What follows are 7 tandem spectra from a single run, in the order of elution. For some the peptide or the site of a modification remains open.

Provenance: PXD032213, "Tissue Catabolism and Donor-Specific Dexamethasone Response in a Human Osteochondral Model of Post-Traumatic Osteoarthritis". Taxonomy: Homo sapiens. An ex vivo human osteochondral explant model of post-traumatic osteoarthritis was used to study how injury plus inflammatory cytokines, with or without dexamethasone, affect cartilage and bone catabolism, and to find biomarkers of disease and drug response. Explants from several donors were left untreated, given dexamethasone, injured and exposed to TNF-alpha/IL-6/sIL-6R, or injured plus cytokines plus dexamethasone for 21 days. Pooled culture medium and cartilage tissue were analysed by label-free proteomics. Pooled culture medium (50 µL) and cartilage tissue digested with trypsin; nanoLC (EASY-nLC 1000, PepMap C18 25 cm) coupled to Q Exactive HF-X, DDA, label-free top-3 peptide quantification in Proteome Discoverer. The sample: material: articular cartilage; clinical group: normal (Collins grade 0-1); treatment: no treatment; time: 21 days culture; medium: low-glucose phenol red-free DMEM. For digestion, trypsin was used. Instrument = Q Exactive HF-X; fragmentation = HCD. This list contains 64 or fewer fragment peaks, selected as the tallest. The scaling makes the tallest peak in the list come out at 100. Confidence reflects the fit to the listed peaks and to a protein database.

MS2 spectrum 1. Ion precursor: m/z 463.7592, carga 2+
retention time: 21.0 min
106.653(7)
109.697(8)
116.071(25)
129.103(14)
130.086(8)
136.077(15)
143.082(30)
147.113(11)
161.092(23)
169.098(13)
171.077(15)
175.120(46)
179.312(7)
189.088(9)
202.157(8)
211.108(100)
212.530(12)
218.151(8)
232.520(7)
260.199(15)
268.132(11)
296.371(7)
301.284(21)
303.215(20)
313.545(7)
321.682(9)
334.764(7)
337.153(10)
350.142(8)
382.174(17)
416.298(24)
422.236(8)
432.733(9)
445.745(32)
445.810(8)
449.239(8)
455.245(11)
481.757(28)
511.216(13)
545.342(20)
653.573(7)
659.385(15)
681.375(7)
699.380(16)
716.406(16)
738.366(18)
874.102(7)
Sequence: LD[Dehydrated]GNEIKR
ID confidence: strong
Theoretical neutral mass: 925.4981 Da
Bond coverage: 6 of 7
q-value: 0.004
From protein: Fibromodulin (FMOD, Q06828)
Location: 350-357
Residues whose order the peaks leave open: L1-D2
What each peak is: 175.120 is y1; 211.108 is b2; 268.132 is b3; 303.215 is y2; 321.682 is y5-NH3^2; 382.174 is b4; 416.298 is y3; 455.245 is precursor-NH3^2; 511.216 is b5; 545.342 is y4; 659.385 is y5; 699.380 is y6-NH3; 716.406 is y6

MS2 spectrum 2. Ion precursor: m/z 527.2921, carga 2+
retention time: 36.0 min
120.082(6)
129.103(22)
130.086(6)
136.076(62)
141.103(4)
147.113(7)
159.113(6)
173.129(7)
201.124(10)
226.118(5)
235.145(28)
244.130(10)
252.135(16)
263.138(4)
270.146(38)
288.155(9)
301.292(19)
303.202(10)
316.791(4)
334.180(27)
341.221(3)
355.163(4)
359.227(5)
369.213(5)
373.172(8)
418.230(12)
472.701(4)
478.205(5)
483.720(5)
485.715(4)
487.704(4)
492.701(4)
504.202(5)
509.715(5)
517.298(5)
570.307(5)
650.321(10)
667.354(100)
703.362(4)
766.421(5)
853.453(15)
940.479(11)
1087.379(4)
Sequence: ISSVPAIN[Ammonia-loss]NR
ID confidence: very weak
Close rivals: ISSVPAINN[Ammonia-loss]R (very weak)
The peaks do not settle the modification site.
What each peak is, assuming the first: 173.129 is a2; 201.124 is b2; 270.146 is b3-H2O; 288.155 is b3; 334.180 is y6^2; 369.213 is b4-H2O; 650.321 is y6-NH3; 667.354 is y6; 766.421 is y7; 853.453 is y8; 940.479 is y9

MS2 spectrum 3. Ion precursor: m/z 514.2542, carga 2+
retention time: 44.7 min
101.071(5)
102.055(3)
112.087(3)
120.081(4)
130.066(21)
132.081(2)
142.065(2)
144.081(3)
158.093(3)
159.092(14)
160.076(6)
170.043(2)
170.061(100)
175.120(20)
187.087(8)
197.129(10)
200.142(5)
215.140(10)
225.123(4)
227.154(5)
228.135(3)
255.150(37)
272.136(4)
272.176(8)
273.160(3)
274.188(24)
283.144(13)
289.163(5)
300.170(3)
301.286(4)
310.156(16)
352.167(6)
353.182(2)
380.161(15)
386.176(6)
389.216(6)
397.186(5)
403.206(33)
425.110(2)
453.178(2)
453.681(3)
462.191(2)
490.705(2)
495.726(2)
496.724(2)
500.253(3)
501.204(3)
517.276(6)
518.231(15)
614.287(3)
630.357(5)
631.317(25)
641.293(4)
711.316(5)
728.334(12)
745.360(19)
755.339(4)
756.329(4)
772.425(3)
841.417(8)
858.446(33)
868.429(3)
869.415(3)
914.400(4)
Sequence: no peptide assigned

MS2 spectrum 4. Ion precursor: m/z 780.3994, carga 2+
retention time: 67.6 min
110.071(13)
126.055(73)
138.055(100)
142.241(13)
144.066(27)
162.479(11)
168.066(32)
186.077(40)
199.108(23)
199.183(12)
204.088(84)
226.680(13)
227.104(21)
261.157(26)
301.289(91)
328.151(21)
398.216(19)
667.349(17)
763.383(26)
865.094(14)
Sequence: PETLNELHLDHNK
ID confidence: strong
Theoretical neutral mass: 1558.7740 Da
Bond coverage: 5 of 12
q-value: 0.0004
From protein: Biglycan (BGN, P21810)
Location: 228-240
Peptide ends: one end was not made by the enzyme
Residues whose order the peaks leave open: P1-E2, L4-L7, H8-D10, N12-K13
What each peak is: 110.071 is Imm-H; 199.108 is a2; 227.104 is b2; 261.157 is y2; 328.151 is b3; 398.216 is y3; 667.349 is y11^2; 763.383 is y6

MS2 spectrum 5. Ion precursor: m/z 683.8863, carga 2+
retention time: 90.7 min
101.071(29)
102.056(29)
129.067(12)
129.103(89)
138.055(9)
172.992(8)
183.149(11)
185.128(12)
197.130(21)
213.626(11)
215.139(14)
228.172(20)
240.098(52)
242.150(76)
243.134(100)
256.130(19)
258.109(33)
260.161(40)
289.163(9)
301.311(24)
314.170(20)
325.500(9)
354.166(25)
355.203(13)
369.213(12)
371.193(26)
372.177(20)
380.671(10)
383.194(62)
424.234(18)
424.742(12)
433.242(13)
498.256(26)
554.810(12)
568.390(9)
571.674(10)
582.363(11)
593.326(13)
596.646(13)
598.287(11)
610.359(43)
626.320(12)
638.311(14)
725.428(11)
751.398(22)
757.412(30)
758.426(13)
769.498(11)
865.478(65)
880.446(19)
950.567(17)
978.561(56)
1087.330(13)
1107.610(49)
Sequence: KVPDGLPSALEQL
ID confidence: strong
Theoretical neutral mass: 1365.7504 Da
Bond coverage: 5 of 12
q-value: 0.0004
From protein: Fibromodulin (FMOD, Q06828)
Location: 237-249
Peptide ends: one end was not made by the enzyme
Residues whose order the peaks leave open: K1-V2, P3-L6, P7-A9, Q12-L13
What each peak is: 101.071 is Imm-Q; 102.056 is Imm-E; 228.172 is b2; 242.150 is y2-H2O; 243.134 is y2-NH3; 256.130 is internal PSA; 260.161 is y2; 314.170 is internal ALE; 369.213 is internal LPSA; 371.193 is y3-H2O; 372.177 is y3-NH3; 383.194 is internal PDGL; 424.234 is b9-H2O^2; 433.242 is b9^2; 498.256 is internal PSALE; 582.363 is a6; 593.326 is b6-NH3; 610.359 is b6; 626.320 is internal PSALEQ; 757.412 is y7; 865.478 is b9; 950.567 is a10; 978.561 is b10; 1107.610 is b11

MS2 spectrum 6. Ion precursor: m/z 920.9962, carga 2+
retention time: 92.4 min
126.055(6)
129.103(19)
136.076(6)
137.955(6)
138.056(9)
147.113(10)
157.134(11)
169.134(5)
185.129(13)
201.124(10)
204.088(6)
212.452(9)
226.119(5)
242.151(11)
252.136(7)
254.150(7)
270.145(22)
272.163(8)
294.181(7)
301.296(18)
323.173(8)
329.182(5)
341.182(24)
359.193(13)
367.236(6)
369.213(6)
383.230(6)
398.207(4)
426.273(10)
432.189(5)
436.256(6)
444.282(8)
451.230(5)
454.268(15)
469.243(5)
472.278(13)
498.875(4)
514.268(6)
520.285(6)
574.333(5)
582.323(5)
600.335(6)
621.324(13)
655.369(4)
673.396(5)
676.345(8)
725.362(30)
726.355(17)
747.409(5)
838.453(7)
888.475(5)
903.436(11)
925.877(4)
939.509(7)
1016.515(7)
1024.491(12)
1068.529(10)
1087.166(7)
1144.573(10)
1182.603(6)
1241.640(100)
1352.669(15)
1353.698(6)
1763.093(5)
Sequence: ALSSLQPGALDDVENLAK
ID confidence: very strong
Theoretical neutral mass: 1839.9578 Da
Bond coverage: 8 of 17
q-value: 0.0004
From protein: Chondroadherin (CHAD, O15335)
Location: 182-199
Peptide ends: one end was not made by the enzyme
Residues whose order the peaks leave open: A1-L2, P7-L10, V13-A17
What each peak is: 129.103 is y1-H2O; 147.113 is y1; 157.134 is a2; 185.129 is b2; 201.124 is y2-NH3; 226.119 is internal QP; 242.151 is internal LQ; 254.150 is b3-H2O; 272.163 is b3; 329.182 is internal SLQ; 341.182 is b4-H2O; 359.193 is b4; 444.282 is a5; 454.268 is b5-H2O; 472.278 is b5; 582.323 is b6-H2O; 600.335 is b6; 621.324 is y12^2; 673.396 is y6; 676.345 is y13-H2O^2; 903.436 is y8; 1241.640 is y12; 1352.669 is y13-NH3

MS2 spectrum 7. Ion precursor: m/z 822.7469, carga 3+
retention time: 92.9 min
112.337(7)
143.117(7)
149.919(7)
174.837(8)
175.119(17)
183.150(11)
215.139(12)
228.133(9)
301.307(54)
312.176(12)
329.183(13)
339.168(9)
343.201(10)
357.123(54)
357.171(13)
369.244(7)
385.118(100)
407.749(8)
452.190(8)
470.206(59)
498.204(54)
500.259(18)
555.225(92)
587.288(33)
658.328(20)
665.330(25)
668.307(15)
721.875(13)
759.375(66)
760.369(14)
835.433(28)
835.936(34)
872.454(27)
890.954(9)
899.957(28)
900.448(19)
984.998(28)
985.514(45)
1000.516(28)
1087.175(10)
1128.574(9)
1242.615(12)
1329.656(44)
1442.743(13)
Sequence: C[Pyro-carbamidomethyl]SGPLGIEGGIISNQQITASSTHR
ID confidence: moderate
What each peak is: 175.119 is y1; 215.139 is internal IT; 228.133 is internal GGI; 312.176 is y2; 343.201 is internal QIT; 357.123 is a4; 385.118 is b4; 470.206 is a5; 498.204 is b5; 500.259 is y4; 555.225 is b6; 587.288 is y5; 658.328 is y6; 665.330 is y12^2; 668.307 is b7; 721.875 is y13^2; 759.375 is y7; 835.433 is y16^2; 835.936 is y16^2 isotope; 872.454 is y8; 890.954 is y17-H2O^2; 899.957 is y17^2; 984.998 is y19^2; 1000.516 is y9; 1128.574 is y10; 1242.615 is y11; 1329.656 is y12; 1442.743 is y13